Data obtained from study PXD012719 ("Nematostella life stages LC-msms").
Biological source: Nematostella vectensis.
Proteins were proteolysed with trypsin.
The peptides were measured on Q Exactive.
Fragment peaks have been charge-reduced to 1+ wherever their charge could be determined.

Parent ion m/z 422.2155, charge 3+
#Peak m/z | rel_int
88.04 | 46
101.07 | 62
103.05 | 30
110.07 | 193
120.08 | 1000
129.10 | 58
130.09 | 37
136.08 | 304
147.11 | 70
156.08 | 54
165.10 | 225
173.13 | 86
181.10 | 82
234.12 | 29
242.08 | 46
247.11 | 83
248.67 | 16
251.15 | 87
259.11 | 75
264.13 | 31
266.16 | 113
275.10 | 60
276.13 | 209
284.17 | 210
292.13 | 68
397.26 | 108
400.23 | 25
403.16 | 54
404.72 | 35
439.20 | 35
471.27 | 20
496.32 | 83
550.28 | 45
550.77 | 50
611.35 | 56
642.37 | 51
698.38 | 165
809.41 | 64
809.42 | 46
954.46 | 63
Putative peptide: FQYQSDVIHK, 99%
PTMs: none | Molecular formula: C58H85N15O17 | Precursor error: -0.1 ppm | Share of listed intensity explained: 76% | Bond coverage: 8 of 9 | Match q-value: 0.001 | Protein: Vitellogenin (NEMVEDRAFT_v1g205229, A7S177) | Protein positions: 24-33 | Specificity: one end was not made by the enzyme | Order not fixed by the main ion series: F1-Q2
Assignments:
147.11 → y1 +K
284.17 → y2 +H
397.26 → y3 +I
496.32 → y4 +V
248.67 → y4++
611.35 → y5 +D
698.38 → y6 +S
276.13 → b2 +FQ
439.20 → b3 +Y
129.10 → y1-H2O
130.09 → y1-NH3
266.16 → y2-H2O
809.42 → y7-NH3
404.72 → y7-H2O++
550.28 → y9-H2O++
259.11 → b2-NH3
251.15 → int IH
264.13 → int QY-CO
292.13 → int QY
88.04 → imm. D
101.07 → imm. Q
110.07 → imm. H
120.08 → imm. F
136.08 → imm. Y